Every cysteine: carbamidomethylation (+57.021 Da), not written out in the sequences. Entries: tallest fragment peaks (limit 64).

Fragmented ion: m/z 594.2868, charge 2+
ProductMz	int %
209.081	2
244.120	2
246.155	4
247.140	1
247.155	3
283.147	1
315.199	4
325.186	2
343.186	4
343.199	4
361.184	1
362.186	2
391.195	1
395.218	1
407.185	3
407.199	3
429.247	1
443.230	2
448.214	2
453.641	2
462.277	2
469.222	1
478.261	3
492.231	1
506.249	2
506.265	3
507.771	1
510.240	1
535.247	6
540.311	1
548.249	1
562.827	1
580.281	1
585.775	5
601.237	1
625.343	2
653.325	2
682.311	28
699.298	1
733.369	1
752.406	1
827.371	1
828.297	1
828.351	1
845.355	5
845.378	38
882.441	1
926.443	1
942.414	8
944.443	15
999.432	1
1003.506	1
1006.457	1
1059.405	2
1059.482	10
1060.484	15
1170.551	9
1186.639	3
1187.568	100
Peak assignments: y2 = 246.155; a3 = 315.199; b3-H2O = 325.186; b3 = 343.199; y3 = 361.184; y4 = 448.214; b4 = 506.265; y5 = 535.247; precursor-NH3^2 = 585.775; b5 = 653.325; y6 = 682.311; y7-H2O = 827.371; y7-NH3 = 828.351; y7 = 845.378; y8-H2O = 926.443; b8 = 942.414; y8 = 944.443; y9 = 1059.482; precursor = 1187.568
Peptide call: KDVYFSSDAR
Estimated confidence: 99%
Formula: C52H78N14O18
Calculated mass: 1186.5619 Da
Precursor error: -2.4 ppm
Bond coverage: 8 of 9
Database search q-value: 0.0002
Source protein: Chaperonin GroEL (groEL, B8H163)
Protein's organism: Caulobacter vibrioides
Observed mass: 1186.559 Da
Specificity: one end was not made by the enzyme

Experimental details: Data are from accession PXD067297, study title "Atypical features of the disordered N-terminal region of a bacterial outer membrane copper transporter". The sample was obtained from Caulobacter vibrioides NA1000. Conditions of this sample: strain: NA1000; medium: PYE. Enzyme used for proteolysis: trypsin. What were the spectra measured on? timsTOF Pro.